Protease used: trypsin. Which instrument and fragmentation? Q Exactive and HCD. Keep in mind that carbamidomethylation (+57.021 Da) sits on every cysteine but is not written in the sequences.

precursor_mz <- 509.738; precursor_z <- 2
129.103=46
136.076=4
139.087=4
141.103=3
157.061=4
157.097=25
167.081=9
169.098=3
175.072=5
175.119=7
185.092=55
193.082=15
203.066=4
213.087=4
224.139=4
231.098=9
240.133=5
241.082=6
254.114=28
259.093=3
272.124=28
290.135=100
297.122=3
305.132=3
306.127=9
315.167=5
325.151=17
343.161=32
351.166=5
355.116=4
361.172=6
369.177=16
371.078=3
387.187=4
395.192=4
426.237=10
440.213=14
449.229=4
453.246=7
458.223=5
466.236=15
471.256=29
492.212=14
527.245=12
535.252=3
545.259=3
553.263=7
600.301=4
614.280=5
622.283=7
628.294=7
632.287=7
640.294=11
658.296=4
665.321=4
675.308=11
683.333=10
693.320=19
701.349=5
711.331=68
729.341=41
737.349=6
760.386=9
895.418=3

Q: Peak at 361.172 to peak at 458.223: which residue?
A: The separation is 97.051, consistent with proline (P) at residue mass 97.053.

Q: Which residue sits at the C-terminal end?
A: D, that is, aspartate.

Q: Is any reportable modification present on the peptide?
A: No.

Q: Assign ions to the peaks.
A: 387.187 (y4), 290.135 (b3), 361.172 (b4), 458.223 (b5), 545.259 (b6), 632.287 (b7), 729.341 (b8), 369.177 (y4-H2O), 640.294 (y7-H2O), 272.124 (b3-H2O), 343.161 (b4-H2O), 440.213 (b5-H2O), 527.245 (b6-H2O), 614.280 (b7-H2O), 711.331 (b8-H2O), 701.349 (a8), 129.103 (GV-CO internal), 141.103 (AP-CO internal), 157.061 (SS-H2O internal), 157.097 (GV internal), 167.081 (PS-H2O internal), 169.098 (AP internal), 175.072 (SS internal), 185.092 (PS internal)

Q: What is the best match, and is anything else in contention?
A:
1. TSTAPSSPGVD (prob. 99%)